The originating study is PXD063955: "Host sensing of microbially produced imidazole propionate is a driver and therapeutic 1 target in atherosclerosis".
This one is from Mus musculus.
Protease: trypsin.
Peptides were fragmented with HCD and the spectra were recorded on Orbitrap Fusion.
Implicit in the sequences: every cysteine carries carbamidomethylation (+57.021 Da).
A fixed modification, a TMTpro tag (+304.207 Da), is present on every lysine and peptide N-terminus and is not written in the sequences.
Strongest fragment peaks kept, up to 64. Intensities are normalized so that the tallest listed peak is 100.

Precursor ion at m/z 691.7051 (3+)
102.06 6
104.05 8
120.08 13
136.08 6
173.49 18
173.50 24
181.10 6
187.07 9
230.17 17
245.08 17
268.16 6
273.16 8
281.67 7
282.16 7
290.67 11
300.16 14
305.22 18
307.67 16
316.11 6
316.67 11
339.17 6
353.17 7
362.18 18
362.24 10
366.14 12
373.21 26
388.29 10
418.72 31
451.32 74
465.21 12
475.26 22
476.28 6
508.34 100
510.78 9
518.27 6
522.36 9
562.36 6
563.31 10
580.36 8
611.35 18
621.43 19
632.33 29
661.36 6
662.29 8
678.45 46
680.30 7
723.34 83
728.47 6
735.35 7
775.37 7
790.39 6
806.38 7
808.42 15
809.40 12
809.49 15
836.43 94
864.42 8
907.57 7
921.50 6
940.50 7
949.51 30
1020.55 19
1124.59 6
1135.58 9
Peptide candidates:
1. GNSCILADEMGLGK (confidence 99%)
Molecular formula: C75[13C]14H151N19[15N]4O28S2; Theoretical neutral mass: 2072.0891 Da; Error: +2.1 ppm; Matched intensity: 55%; Cleavages seen: 13 of 13; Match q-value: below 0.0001; Source protein: Chromodomain-helicase-DNA-binding protein 1 (Chd1, P40201); Organism: Mus musculus; Stretches of unproven order: none
Peak annotations: 102.06 (imm. E); 104.05 (imm. M); 187.07 (internal AD); 245.08 (internal DE); 300.16 (internal LAD); 305.22 (cleaved tag); 316.11 (internal ADE); 362.24 (b1+); 451.32 (y1+); 476.28 (b2+); 508.34 (y2+); 563.31 (b3+); 621.43 (y3+); 678.45 (y4+); 723.34 (b4+); 809.49 (y5+); 836.43 (b5+); 949.51 (b6+); 1020.55 (b7+); 1124.59 (y8+); 1135.58 (b8+)